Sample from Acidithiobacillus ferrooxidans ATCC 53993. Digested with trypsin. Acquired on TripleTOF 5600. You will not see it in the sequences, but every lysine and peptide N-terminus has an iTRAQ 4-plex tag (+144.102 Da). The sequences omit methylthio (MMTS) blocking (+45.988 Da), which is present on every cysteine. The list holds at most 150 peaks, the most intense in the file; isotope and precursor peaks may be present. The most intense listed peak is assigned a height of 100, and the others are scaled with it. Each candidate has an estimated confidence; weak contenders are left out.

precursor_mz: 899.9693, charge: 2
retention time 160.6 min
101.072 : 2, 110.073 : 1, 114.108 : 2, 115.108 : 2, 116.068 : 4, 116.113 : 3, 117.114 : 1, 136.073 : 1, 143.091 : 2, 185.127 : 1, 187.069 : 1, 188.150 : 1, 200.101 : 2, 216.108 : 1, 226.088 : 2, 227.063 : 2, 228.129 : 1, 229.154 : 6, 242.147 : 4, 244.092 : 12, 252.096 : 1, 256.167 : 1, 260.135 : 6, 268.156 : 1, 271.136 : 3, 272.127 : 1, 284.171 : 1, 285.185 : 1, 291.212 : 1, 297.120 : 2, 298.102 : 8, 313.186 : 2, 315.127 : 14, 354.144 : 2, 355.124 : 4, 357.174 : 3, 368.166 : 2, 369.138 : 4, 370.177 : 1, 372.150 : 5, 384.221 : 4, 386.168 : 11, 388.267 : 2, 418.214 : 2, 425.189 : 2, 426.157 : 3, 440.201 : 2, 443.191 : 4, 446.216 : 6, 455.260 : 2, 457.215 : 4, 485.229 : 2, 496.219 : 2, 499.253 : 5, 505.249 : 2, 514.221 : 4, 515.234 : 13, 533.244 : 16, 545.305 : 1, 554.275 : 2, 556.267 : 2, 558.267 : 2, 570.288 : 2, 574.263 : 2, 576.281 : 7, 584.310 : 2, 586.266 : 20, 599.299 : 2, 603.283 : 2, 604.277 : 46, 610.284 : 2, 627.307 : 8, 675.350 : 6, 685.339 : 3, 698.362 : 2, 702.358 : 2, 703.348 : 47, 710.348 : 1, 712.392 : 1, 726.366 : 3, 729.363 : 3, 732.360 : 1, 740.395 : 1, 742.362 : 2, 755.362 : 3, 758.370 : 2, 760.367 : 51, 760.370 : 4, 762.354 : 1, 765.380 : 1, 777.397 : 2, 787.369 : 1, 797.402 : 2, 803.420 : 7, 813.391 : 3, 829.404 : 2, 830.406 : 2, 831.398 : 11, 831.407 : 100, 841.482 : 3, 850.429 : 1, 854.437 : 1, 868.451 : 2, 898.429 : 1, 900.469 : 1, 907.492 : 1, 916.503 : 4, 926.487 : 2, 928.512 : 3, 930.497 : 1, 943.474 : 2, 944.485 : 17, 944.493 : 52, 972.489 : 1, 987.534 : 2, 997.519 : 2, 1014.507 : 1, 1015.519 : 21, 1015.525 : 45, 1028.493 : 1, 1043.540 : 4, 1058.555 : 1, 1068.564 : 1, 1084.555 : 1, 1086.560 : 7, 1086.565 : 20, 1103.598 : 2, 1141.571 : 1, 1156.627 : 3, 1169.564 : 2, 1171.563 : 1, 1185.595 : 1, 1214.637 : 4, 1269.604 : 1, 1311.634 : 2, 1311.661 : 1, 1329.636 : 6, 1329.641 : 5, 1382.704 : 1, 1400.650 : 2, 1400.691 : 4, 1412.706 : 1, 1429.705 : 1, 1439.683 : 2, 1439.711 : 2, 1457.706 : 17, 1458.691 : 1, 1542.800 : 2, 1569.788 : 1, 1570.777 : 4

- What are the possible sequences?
    DWSAVGALAAQDAGLLP [99%]

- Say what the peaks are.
  229.154 is y2, 260.135 is b1, 446.216 is b2, 533.244 is b3, 604.277 is b4, 703.348 is b5, 760.370 is b6, 831.407 is b7, 944.493 is b8, 1015.525 is b9, 1086.565 is b10, 1329.641 is b12, 1400.691 is b13, 1457.706 is b14, 1570.777 is b15, 515.234 is b3-18, 586.266 is b4-18, 685.339 is b5-18, 742.362 is b6-18, 813.391 is b7-18, 926.487 is b8-18, 997.519 is b9-18, 1068.564 is b10-18, 1311.634 is b12-18, 1439.711 is b14-18, 418.214 is a2, 505.249 is a3, 675.350 is a5, 987.534 is a9, 1429.705 is a14, 1542.800 is a15, 185.127 is internal AL, 187.069 is internal DA, 200.101 is internal AQ, 242.147 is internal GAL, 244.092 is internal QD, 271.136 is internal AAQ, 313.186 is internal GALA, 315.127 is internal AQD, 357.174 is internal DAGL, 372.150 is internal QDAG, 384.221 is internal LAAQ, 386.168 is internal AAQD, 114.108 is tag reporter, 115.108 is tag reporter, 116.113 is tag reporter, 117.114 is tag reporter

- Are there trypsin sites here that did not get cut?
  No.

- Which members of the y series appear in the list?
  y2.